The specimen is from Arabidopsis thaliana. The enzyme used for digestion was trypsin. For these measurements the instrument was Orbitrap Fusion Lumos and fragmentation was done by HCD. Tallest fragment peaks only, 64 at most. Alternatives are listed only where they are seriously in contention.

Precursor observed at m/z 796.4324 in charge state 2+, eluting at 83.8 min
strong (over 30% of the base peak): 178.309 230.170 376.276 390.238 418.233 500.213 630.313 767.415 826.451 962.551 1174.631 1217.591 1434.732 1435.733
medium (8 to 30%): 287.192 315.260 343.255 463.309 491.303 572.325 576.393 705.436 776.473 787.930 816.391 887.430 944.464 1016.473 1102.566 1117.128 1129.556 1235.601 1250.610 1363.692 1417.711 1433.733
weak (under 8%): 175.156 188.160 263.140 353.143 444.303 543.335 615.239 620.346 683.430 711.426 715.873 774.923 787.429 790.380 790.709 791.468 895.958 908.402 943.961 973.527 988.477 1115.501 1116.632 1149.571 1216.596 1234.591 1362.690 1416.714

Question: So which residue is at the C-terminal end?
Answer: Lysine, K.

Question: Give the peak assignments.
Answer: 376.276 is y1, 463.309 is y2, 576.393 is y3, 705.436 is y4, 776.473 is y5, 962.551 is y6, 1174.631 is y8, 287.192 is b1, 418.233 is b2, 630.313 is b4, 816.391 is b5, 887.430 is b6, 1016.473 is b7, 1129.556 is b8, 1216.596 is b9, 390.238 is a2, 988.477 is a7, 787.429 is parent-H2O++, 230.170 is cleaved tag

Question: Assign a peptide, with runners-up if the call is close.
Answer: [TMT6plex]-GMPDWAEISK[TMT6plex] (0.99)